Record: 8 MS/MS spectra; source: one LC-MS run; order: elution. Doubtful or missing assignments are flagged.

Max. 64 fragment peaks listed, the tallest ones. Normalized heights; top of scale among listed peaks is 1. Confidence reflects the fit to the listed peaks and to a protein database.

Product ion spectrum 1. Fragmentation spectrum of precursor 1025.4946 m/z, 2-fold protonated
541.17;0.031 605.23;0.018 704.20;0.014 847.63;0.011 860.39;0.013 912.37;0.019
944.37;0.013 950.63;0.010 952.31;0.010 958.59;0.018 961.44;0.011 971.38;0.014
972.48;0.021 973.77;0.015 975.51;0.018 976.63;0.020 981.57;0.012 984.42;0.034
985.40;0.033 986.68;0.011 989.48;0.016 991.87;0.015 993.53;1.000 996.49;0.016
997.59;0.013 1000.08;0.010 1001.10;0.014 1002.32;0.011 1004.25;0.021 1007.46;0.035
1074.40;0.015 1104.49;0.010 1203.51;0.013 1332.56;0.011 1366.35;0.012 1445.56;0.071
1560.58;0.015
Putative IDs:
#1 [+229.1629]-M[+15.9949]LDLEEQLEEEEAAR 90%
Fragment matches: 1445.56 is y12, 704.20 is y6, 1104.49 is b7

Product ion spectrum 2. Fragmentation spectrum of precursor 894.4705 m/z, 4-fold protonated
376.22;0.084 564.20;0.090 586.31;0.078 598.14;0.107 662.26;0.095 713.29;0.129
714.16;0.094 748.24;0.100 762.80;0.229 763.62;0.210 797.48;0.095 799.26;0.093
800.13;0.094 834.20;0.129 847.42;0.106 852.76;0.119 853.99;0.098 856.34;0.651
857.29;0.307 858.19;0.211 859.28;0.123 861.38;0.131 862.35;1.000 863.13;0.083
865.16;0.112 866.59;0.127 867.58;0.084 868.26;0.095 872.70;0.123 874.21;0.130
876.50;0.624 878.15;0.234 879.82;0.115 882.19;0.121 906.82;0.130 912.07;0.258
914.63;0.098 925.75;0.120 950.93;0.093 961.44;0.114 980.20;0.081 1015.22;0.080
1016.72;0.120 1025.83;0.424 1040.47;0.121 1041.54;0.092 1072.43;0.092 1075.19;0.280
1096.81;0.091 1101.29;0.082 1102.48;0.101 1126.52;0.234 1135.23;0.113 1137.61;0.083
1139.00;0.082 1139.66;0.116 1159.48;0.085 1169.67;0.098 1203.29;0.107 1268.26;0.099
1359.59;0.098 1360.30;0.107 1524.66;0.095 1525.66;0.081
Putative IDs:
#1 [+229.1629]-ELQAQLQEQQVQVEM[+15.9949]DMSK[+229.1629]PDLTAALR as its M+1 isotope 90%
Fragment matches: 856.34 is y8, 876.50 is b13++, 1025.83 is y16++, 857.29 is y8 iso1, 1075.19 is y17++, 912.07 is y14++, 1040.47 is b7, 961.44 is y15++, 1203.29 is y19++, 847.42 is y13++, 1169.67 is b8, 1359.59 is b19++, 1524.66 is b11, 799.26 is b5, 1041.54 is b7 iso1, 1137.61 is b17++, 1139.00 is y18++, 1525.66 is b11 iso1

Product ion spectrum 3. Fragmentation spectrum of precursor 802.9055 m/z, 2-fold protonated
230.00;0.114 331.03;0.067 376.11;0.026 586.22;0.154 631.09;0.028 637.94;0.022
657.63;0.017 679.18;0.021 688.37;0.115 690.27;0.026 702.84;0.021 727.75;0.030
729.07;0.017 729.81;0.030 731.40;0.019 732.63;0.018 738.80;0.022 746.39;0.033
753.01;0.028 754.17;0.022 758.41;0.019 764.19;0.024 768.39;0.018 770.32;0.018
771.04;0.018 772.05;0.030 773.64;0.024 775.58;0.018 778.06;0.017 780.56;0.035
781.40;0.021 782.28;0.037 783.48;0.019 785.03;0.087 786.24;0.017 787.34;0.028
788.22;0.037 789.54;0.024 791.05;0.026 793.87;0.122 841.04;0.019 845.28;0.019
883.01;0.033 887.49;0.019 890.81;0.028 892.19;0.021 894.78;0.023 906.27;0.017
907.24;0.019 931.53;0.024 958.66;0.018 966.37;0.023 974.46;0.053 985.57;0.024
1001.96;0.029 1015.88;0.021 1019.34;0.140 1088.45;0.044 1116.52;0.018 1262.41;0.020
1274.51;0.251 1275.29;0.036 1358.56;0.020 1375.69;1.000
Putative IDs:
#1 [+229.1629]-LGWPQYNWTPN 99%
Fragment matches: 1375.69 is b9, 1274.51 is b8, 586.22 is b3, 1019.34 is y8, 793.87 is parent-H2O++, 230.00 is y2, 331.03 is y3, 974.46 is b6, 1088.45 is b7, 631.09 is y5, 1262.41 is y10, 1358.56 is b9-NH3

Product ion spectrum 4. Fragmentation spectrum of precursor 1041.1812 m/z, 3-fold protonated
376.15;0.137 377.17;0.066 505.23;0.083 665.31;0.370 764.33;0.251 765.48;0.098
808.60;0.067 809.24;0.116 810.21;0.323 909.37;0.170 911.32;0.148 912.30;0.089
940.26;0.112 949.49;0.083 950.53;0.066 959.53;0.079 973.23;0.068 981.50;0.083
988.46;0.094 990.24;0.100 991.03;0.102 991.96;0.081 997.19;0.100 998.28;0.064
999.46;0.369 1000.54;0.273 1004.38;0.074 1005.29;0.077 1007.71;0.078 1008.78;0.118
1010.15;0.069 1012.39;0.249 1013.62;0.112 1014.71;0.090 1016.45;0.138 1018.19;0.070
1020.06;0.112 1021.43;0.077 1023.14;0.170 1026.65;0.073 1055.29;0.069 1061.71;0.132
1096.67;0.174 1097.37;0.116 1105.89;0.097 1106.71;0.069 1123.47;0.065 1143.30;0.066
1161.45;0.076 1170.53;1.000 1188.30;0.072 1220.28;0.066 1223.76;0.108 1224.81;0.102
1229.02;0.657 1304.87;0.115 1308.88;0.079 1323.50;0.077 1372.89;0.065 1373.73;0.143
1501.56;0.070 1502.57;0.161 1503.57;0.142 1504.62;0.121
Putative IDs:
#1 [+229.1629]-VLDVNDNPPEFAEFYETFVC[+57.0215]EK[+229.1629] as its M+1 isotope 60%
#2 [+229.1629]-VLDVNDN[+0.9840]PPEFAEFYETFVC[+57.0215]EK[+229.1629] 15%
#3 [+229.1629]-VLDVN[+0.9840]DNPPEFAEFYETFVC[+57.0215]EK[+229.1629] 10%
Fragment matches (first sequence): 1170.53 is b18-H2O++, 1229.02 is b19++, 665.31 is y3, 999.46 is b7, 1000.54 is b7 iso1, 764.33 is y4, 1012.39 is y6, 1096.67 is b8 or b17-H2O++, 909.37 is b14++, 911.32 is y5, 376.15 is y1, 1061.71 is y15++, 990.24 is b15++, 765.48 is y4 iso1, 1105.89 is b17++, 912.30 is y5 iso1, 505.23 is y2, 981.50 is b7-H2O or b15-H2O++, 1308.88 is b20++, 1123.47 is y7-H2O

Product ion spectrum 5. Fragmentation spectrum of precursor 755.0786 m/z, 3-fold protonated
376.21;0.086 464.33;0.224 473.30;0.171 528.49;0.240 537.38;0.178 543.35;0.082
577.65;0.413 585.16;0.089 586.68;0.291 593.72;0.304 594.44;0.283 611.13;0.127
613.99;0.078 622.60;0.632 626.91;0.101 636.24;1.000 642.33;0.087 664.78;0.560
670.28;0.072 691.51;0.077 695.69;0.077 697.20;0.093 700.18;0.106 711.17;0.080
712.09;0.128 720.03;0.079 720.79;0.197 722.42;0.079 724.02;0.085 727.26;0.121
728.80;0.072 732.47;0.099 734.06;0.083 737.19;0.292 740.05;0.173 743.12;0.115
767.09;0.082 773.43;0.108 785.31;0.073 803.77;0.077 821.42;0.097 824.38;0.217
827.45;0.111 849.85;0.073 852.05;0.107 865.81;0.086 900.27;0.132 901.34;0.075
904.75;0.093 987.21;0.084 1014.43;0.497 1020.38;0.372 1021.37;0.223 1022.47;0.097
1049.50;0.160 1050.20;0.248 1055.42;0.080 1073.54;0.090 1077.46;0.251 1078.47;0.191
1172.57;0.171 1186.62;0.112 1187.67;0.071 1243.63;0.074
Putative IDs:
#1 [+229.1629]-SLITEATQLGPVGGVFNLAM[+15.9949] 90%
Fragment matches: 622.60 is b10++, 1014.43 is b18++, 1020.38 is y10, 593.72 is b9++, 1077.46 is y11, 464.33 is y4, 1021.37 is y10 iso1, 824.38 is y8, 1078.47 is y11 iso1, 740.05 is b13-H2O++, 1049.50 is b19++, 611.13 is y5, 1186.62 is b9, 773.43 is b5, 1073.54 is b8, 543.35 is b3, 1243.63 is b10, 1187.67 is b9 iso1

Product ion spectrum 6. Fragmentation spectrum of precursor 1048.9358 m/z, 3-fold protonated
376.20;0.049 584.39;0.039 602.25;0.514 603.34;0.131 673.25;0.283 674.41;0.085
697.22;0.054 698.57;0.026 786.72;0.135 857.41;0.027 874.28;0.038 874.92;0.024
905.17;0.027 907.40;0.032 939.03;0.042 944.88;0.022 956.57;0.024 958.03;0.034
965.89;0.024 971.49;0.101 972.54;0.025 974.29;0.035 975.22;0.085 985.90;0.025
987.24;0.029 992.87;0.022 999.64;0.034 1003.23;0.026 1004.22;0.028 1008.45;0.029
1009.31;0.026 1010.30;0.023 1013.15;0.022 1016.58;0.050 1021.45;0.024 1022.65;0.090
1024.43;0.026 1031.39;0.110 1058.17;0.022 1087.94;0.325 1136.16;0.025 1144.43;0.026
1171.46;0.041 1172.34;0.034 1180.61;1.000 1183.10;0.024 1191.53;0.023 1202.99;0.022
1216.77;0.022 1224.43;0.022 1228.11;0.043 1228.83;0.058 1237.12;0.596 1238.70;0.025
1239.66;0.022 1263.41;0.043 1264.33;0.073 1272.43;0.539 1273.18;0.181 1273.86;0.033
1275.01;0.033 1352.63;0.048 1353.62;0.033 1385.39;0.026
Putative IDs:
#1 [+229.1629]-ILQLPLDSENPINAEALINAIAPEK[+229.1629] 99%
Fragment matches: 1180.61 is b20++, 1237.12 is b21++, 1272.43 is b22++, 602.25 is y3, 1087.94 is b18++, 673.25 is y4, 786.72 is y5, 603.34 is y3 iso1, 1031.39 is b17++, 971.49 is y7, 1022.65 is b7, 674.41 is y4 iso1, 376.20 is y1, 1352.63 is b10, 939.03 is b15++, 1353.62 is b10 iso1, 907.40 is b6, 857.41 is y6, 972.54 is y7 iso1, 1238.70 is b9, 1239.66 is b9 iso1

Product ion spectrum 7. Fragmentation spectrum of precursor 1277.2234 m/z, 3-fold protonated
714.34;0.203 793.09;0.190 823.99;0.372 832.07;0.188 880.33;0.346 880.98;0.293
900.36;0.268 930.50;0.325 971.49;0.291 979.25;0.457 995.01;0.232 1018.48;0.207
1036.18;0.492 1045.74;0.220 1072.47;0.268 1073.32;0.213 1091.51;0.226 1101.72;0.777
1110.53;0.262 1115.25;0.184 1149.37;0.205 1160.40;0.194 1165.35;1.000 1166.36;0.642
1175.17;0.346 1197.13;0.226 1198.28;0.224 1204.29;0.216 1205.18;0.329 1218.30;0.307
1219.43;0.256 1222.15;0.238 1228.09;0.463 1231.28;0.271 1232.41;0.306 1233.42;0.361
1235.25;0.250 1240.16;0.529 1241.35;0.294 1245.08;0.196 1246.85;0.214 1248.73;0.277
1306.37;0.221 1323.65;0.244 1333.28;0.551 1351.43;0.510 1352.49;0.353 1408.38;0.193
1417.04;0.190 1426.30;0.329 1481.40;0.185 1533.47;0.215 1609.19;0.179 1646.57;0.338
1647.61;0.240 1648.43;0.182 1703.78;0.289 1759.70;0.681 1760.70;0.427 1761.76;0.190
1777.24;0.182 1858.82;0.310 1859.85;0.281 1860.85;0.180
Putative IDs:
#1 [+229.1629]-AVNSLGEATC[+57.0215]TAELIVETMEEGEGEGEEEEEEE as its M+1 isotope 90%
Fragment matches: 1165.35 is y10, 1101.72 is b19-H2O++, 1759.70 is b15, 1166.36 is y10 iso1, 1333.28 is b11 or y12-H2O, 1351.43 is y12, 1036.18 is b18-H2O++, 979.25 is y8, 1760.70 is b15 iso1, 1352.49 is y12 iso1, 1175.17 is b20++, 1646.57 is b14, 1858.82 is b16, 1232.41 is b10, 971.49 is b8, 1859.85 is b16 iso1, 900.36 is b7, 1072.47 is b9, 1110.53 is b19++, 1323.65 is b23-H2O++, 1533.47 is b13, 1073.32 is b9 iso1, 714.34 is b5, 793.09 is y6, 1777.24 is b31++, 1609.19 is y14

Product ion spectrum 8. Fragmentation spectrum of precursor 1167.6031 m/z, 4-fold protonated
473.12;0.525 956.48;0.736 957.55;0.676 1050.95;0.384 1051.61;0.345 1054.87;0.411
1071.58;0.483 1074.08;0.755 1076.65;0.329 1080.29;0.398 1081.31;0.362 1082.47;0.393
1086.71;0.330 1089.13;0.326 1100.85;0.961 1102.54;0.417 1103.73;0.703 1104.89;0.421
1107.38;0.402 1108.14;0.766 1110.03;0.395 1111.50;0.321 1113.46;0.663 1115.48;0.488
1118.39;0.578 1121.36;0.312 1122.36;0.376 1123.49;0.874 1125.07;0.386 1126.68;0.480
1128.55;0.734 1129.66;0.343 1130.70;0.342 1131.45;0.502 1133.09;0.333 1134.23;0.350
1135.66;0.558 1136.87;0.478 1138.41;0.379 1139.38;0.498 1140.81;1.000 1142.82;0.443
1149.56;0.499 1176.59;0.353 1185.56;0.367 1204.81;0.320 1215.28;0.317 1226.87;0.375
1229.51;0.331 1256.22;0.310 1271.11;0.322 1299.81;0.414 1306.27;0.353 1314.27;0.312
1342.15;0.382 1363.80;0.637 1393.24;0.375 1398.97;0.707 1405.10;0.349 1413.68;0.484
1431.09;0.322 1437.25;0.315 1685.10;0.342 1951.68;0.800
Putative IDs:
#1 [+229.1629]-THLYTLILN[+0.9840]PDNSFEILVDQAVVNSGNLLNDM[+15.9949]TPPVNPSR 20%
#2 [+229.1629]-THLYTLILNPDN[+0.9840]SFEILVDQAVVNSGNLLNDM[+15.9949]TPPVNPSR 15%
#3 [+229.1629]-THLYTLILNPDNSFEILVDQAVVNSGNLLN[+0.9840]DM[+15.9949]TPPVNPSR 5%
Fragment matches (first sequence): 1951.68 is b33++, 1108.14 is b17++, 473.12 is y4, 1413.68 is b23++, 1071.58 is b7, 1299.81 is b9, 1051.61 is b16++, 1685.10 is y31++, 1215.28 is b19++

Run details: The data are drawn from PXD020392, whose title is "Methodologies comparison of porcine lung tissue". Biological source: Sus scrofa domesticus. Sample details: material: lung tissue; tmt mix: control and hydrogen sulfide inhalation lung samples; fraction: fraction 4. The digesting enzyme was trypsin. Fragment spectra were generated by CID and measured on Orbitrap Fusion Lumos. Low-resolution MS/MS; allow 0.5 m/z on fragment masses.